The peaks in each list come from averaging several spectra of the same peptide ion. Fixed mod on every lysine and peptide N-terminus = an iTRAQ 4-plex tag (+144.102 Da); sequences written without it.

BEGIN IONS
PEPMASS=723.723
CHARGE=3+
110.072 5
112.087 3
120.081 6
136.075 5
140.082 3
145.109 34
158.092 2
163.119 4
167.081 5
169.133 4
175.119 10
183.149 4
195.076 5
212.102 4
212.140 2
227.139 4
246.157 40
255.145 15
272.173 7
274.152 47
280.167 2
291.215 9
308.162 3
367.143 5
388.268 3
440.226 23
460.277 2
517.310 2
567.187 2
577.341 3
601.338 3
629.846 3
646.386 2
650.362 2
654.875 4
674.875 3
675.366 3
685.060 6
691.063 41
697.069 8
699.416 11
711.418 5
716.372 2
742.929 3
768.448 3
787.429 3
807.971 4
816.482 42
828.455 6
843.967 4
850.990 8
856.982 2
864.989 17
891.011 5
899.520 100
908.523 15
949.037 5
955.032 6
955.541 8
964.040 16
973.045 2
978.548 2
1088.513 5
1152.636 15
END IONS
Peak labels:
mz,ion
112.087,immonium R-NH3
145.109,tag ion
158.092,y(1)-NH3
175.119,y(1)
212.102,internal PN
246.157,a(1)
255.145,y(2)-NH3
272.173,y(2)
274.152,b(1)
440.226,b(3)-H3PO4
460.277,b(7)-H3PO4++
650.362,b(5)-H3PO4
654.875,y(12)++
691.063,parent-H3PO4+++
699.416,y(7)
711.418,y(13)++
787.429,b(14)-H3PO4++
807.971,y(15)-NH3++
816.482,y(15)++
828.455,y(8)
843.967,b(15)-H3PO4++
850.990,y(16)-H3PO4++
899.520,y(17)-H3PO4++
949.037,b(17)-H3PO4++
1152.636,y(11)
Top candidate: EPS(ph)PILRPNLEGSGLLPR, confident
Modifications: phosphorylation on S3
Chemical formula: C90[13C]3H158N26[15N]O30P
Calculated mass: 2168.1477 Da
Share of listed intensity explained: 70%
Cleavages seen: 9 of 17
Protein: E3 ubiquitin-protein ligase TRIM56 (Trim56, Q80VI1)

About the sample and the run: Organism: Mus musculus. Fragmented by HCD.